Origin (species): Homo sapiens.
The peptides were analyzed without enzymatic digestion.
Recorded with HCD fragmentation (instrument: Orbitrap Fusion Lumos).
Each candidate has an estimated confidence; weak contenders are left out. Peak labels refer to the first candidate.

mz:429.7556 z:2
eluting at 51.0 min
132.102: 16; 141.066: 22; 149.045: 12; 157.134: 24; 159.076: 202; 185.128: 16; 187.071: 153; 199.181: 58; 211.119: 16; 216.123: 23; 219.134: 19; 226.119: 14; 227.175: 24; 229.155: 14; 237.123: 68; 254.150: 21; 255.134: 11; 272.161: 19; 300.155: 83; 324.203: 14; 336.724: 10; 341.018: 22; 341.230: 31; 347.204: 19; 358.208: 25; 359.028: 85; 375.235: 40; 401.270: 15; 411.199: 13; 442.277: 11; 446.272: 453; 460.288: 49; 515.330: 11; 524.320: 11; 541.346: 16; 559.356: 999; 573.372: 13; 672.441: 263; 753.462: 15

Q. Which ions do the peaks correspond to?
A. 219.134 [y2 +TV], 375.235 [y3 +R], 446.272 [y4 +A], 559.356 [y5 +L], 672.441 [y6 +I], 336.724 [y6^2+], 187.071 [b2 +DA], 300.155 [b3 +I], 358.208 [y3-NH3], 541.346 [y5-H2O], 159.076 [a2], 272.161 [a3], 157.134 [int(AI-CO)], 185.128 [int(AI)], 199.181 [int(IL-CO)], 227.175 [int(IL)], 341.230 [int(LAR)], 442.277 [int(LART)]

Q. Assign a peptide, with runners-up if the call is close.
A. DAILARTV
P(correct): 99%

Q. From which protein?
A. Laminin subunit beta-2 (LAMB2, P55268), residues 1570 to 1577.

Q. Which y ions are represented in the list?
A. y2, y3, y4, y5 and y6.

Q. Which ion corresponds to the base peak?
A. That's y5 at m/z 559.356, in other words the last 5 residues (LARTV), charge 1+.

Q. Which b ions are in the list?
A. b2 and b3.